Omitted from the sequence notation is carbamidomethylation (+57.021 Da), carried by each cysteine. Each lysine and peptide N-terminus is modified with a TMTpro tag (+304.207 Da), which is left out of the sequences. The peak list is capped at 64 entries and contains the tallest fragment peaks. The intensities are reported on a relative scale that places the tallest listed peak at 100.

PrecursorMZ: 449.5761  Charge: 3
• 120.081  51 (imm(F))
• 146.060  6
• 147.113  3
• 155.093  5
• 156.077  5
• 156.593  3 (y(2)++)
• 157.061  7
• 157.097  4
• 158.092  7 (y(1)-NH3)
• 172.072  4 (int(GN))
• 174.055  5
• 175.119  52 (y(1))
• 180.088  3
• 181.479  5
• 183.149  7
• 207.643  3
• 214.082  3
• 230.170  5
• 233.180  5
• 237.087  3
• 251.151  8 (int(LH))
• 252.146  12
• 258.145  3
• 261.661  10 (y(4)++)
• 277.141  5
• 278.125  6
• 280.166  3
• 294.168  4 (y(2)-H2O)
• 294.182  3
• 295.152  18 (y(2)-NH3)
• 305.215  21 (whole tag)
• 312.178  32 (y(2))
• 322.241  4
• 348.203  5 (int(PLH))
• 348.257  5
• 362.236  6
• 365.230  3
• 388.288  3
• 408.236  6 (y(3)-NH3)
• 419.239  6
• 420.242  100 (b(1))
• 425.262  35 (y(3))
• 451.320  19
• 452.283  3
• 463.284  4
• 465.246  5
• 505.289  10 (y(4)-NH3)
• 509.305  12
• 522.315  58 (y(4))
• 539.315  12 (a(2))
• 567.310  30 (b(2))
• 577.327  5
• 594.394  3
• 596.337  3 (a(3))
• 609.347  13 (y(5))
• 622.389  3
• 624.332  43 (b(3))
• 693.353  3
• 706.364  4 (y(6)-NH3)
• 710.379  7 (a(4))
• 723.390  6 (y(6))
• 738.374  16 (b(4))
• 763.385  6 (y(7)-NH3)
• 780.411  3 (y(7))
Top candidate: DFGNSPLHR
Confidence: near certain
Could also be: none found
Mods: only the fixed ones
Elemental formula: C53[13C]7H92N16[15N]2O17
Calculated mass: 1345.7063 Da
Error: +0.1 ppm
Matched intensity: 75%
Bonds covered: 8 of 8
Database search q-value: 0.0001
Neutral mass: 1345.706 Da

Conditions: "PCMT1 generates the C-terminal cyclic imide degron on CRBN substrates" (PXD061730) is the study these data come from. Species in the dataset: Homo sapiens and Mus musculus. Recorded for this sample: run type: fraction series; material: hippocampus; tmt channels: wild type and Crbn knockout mice (4 each); fraction: 7. The proteins had been digested by trypsin. Spectra were recorded on Orbitrap Eclipse using HCD fragmentation.